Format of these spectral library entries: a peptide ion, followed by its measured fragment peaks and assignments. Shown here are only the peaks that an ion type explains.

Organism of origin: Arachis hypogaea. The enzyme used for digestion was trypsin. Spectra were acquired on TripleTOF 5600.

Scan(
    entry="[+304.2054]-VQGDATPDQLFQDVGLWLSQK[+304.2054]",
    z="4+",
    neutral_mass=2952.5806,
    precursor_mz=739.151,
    msms=[(159.090, 81, "immonium W"), (341.144, 83, "int(PDQ)"), (404.277, 100, "b(1)"), (451.316, 79, "y(1)"), (532.344, 23, "b(2)"), (562.338, 15, "y(2)-NH3"), (666.376, 16, "y(9)-H2O++"), (666.404, 80, "y(3)"), (704.394, 45, "b(4)"), (775.420, 59, "b(5)"), (779.486, 39, "y(4)"), (858.457, 22, "b(6)-H2O"), (876.468, 17, "b(6)"), (1070.538, 11, "b(8)-H2O"), (1088.539, 14, "b(8)")]
)
Estimated confidence: firm